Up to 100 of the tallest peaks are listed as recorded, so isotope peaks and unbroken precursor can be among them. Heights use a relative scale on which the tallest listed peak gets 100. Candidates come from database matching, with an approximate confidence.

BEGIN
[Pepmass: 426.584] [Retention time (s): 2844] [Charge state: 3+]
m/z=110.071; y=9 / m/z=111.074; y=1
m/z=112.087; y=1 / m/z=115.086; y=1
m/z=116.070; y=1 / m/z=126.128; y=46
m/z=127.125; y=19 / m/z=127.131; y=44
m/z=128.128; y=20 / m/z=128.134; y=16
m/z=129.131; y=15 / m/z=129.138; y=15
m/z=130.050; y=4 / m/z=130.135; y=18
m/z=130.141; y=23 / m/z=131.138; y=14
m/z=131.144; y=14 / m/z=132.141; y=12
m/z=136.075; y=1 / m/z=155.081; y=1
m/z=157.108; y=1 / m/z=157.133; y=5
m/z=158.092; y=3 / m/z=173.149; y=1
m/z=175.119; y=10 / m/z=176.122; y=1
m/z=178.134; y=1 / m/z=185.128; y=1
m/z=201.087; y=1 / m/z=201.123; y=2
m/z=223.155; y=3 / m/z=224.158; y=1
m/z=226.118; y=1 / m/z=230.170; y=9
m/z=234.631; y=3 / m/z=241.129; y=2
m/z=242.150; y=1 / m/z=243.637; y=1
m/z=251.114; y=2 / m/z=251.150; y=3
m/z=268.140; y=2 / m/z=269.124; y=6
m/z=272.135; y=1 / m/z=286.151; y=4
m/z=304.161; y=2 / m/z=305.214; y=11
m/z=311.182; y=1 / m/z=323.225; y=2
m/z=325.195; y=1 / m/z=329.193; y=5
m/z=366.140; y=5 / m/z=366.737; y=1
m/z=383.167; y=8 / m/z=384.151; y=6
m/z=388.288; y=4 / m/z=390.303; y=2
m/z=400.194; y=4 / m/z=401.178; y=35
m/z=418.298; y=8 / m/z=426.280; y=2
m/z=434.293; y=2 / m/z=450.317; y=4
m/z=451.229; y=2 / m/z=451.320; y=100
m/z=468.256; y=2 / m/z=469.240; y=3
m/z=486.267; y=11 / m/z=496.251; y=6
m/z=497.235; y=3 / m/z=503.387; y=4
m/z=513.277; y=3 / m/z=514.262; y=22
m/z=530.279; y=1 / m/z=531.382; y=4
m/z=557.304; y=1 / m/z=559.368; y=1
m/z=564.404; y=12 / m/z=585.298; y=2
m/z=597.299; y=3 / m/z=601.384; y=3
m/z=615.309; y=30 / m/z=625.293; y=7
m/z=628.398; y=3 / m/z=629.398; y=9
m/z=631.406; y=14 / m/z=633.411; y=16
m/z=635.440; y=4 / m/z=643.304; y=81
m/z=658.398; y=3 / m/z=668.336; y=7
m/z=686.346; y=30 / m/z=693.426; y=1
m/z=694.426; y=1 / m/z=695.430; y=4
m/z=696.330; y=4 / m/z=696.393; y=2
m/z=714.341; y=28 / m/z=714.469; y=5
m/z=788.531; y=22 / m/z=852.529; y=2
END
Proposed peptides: {"ERDIEALK(tmtpro)": "near certain"}
Mods: a TMTpro tag on K8
Formula: C49[13C]7H97N13[15N]2O18
Calculated monoisotopic mass: 1276.7312 Da
Bonds covered: 6 of 7
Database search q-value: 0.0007
Source protein: Cytoskeleton-associated protein 4 (Ckap4, Q8BMK4)
Position in protein: 284-291
Organism: Mus musculus
Stretches of unproven order: E1-R2
Interpreted peaks: 112.087 R-17 immonium | 126.128 reporter ion | 127.125 reporter ion | 127.131 reporter ion | 128.128 reporter ion | 128.134 reporter ion | 129.131 reporter ion | 129.138 reporter ion | 130.135 reporter ion | 130.141 reporter ion | 131.138 reporter ion | 131.144 reporter ion | 132.141 reporter ion | 157.133 int(AL-28) | 185.128 int(AL) | 201.087 int(EA) | 268.140 b2-18 | 269.124 b2-17 | 272.135 int(RD) | 286.151 b2 | 305.214 intact tag | 383.167 b3-18 | 384.151 b3-17 | 401.178 b3 | 434.293 y1-17 | 451.320 y1 | 486.267 a4 | 496.251 b4-18 | 497.235 b4-17 | 514.262 b4 | 564.404 y2 | 615.309 a5 | 625.293 b5-18 | 635.440 y3 | 643.304 b5 | 686.346 a6 | 696.330 b6-18 | 714.341 b6

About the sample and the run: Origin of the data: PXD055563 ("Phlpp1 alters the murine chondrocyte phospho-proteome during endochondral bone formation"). The origin of the sample is Mus musculus. The sample: material: chondrocytes; extract: total protein (unenriched); fraction: 09. The digestion used trypsin. Measurements were performed with Orbitrap Fusion Lumos as the instrument.